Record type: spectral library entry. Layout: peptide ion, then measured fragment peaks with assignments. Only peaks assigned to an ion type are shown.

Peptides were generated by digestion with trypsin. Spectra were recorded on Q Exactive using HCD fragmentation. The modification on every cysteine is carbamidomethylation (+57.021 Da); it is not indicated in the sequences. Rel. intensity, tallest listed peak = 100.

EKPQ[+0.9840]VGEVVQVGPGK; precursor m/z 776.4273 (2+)
129.102   50 y1-H2O
147.113   10 y1
199.108   6 int PQ[+0.9840]-CO
204.134   5 y2
227.103   14 int PQ[+0.9840]
240.134   53 b2-H2O
258.145   6 b2
301.187   13 y3
326.171   11 int PQ[+0.9840]V
358.209   23 y4
457.277   7 y5
565.299   3 b5-H2O
583.314   9 b5
585.335   8 y6
638.851   7 y13-H2O^2
647.856   100 y13^2
684.408   8 y7
711.899   5 y14^2
712.400   6 y14^2 M+1
767.425   44 precursor-H2O^2
783.478   6 y8
969.536   33 y10
1068.611   18 y11
1197.649   5 y12
1294.700   48 y13
Confidence: firm, 99%

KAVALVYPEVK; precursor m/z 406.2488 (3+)
86.097   75 Imm-L/I
129.103   18 y1-H2O
130.087   8 y1-NH3
136.076   100 Imm-Y
147.113   20 y1
199.108   5 int PE-CO
227.103   18 int PE
236.642   13 y4^2
246.181   31 y2
299.208   5 b3
318.173   6 y5^2
326.172   14 int PEV
355.235   4 int AVAL
357.215   6 y3-H2O
370.245   15 b4
375.223   4 y3
390.167   6 int YPE
455.336   5 a5
472.277   57 y4
483.329   44 b5
554.405   6 a6
582.398   32 b6
635.341   23 y5
Confidence: firm, 99%

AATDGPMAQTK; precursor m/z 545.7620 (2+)
84.045   19 Imm-Q-NH3
84.082   49 Imm-K-NH3
101.071   19 Imm-Q
115.087   80 a2
127.087   23 int GP-CO
129.102   90 y1-H2O
130.087   14 y1-NH3
143.082   88 b2
147.113   42 y1
155.081   14 int GP
173.092   15 int AT
189.087   17 int TD-CO
199.072   12 int TD-H2O
217.082   39 int TD
226.119   16 b3-H2O
244.129   25 b3
248.161   24 y2
274.102   12 int TDG
338.178   29 y6^2
341.147   11 b4-H2O
358.209   10 y3-H2O
366.690   20 y7^2
376.220   15 y3
447.256   27 y4
465.721   24 y9-H2O^2
474.727   12 y9^2
501.238   29 y10-H2O^2
578.296   12 y5
675.351   52 y6
732.371   100 y7
847.396   56 y8
948.444   35 y9
Confidence: firm, 99%

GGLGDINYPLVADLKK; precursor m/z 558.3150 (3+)
129.102   17 y1-H2O
136.076   35 Imm-Y
143.118   14 int GL-CO
147.113   9 y1
171.113   8 int GL
183.149   7 int PL-CO
185.165   23 int LV-CO
200.139   9 a3
201.124   14 int DI-CO
211.144   8 int PL
213.160   11 int LV
228.134   30 b3
229.118   9 int DI
250.119   13 int NY-CO
275.208   5 y2
278.115   6 int NY
286.140   17 int LGD
310.213   6 int PLV
343.162   11 int DIN
382.172   5 b5-H2O
388.292   8 y3
400.182   15 b5
442.284   21 y8^2
503.318   7 y4
523.816   9 y9^2
574.356   24 y5
580.837   5 y10^2
637.379   8 y11^2
673.425   23 y6
714.892   7 y13-NH3^2
723.404   20 y13^2
786.510   13 y7
883.561   100 y8
1046.624   18 y9
1160.666   10 y10
Confidence: firm, 99%

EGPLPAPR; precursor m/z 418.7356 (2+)
70.066   40 Imm-P
84.045   4 Imm-E-H2O
86.097   17 Imm-L/I
102.056   7 a1
127.087   2 int GP-CO
155.081   4 int GP
159.077   3 a2
169.061   2 b2-H2O
175.119   4 y1
183.149   16 int PL-CO
187.072   4 b2
211.144   7 int PL
220.635   21 y4^2
255.145   3 y2-NH3
266.114   41 b3-H2O
268.165   2 int GPL
272.172   6 y2
284.124   5 b3
325.703   6 y6^2
343.210   5 y3
379.198   2 b4-H2O
440.262   100 y4
553.348   3 y5
650.399   3 y6
Confidence: firm, 99%

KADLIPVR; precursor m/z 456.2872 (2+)
70.066   52 Imm-P
72.082   68 Imm-V
84.082   100 Imm-K-NH3
86.097   71 Imm-L/I
101.108   12 a1
175.119   29 y1
183.113   11 b2-NH3
183.149   8 int IP-CO
187.072   6 int AD
200.140   12 b2
211.145   11 int IP
298.138   7 b3-NH3
315.166   27 b3
354.213   8 y3-NH3
371.240   29 y3
411.226   7 b4-NH3
428.251   9 b4
447.774   25 precursor-NH3^2
484.326   15 y4
541.340   6 b5
597.410   22 y5
712.435   40 y6
783.472   43 y7
Confidence: firm, 99%